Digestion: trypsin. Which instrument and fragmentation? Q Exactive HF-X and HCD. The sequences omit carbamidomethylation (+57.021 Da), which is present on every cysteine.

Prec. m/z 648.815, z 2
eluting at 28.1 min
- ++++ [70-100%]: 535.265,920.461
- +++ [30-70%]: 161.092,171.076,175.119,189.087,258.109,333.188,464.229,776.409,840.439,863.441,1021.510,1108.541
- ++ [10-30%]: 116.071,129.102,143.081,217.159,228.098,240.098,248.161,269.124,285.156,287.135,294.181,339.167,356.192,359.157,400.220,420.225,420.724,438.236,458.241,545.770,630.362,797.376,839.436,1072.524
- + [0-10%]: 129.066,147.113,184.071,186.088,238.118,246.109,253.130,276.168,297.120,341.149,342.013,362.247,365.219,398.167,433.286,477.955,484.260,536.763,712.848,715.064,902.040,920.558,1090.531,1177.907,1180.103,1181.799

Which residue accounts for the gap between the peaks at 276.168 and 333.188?
Gap of 57.020 observed, consistent with residue mass 57.021 for glycine (G).

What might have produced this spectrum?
{"TSSTGSQLAMGTR": 0.99}

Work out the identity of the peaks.
m/z 161.092: a2
m/z 171.076: b2-H2O
m/z 175.119: y1
m/z 189.087: b2
m/z 228.098: internal-STG-H2O
m/z 246.109: internal-STG
m/z 258.109: b3-H2O
m/z 276.168: y2
m/z 333.188: y3
m/z 359.157: b4-H2O
m/z 400.220: internal-SQLA
m/z 464.229: y4
m/z 535.265: y5
m/z 545.770: y11-H2O++
m/z 776.409: y7
m/z 863.441: y8
m/z 920.461: y9
m/z 1021.510: y10
m/z 1090.531: y11-H2O
m/z 1108.541: y11

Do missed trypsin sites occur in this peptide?
None present.

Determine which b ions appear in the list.
b2.

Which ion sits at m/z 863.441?
Ion y8 is the peak at m/z 863.441: the last 8 residues (SQLAMGTR), charge 1+.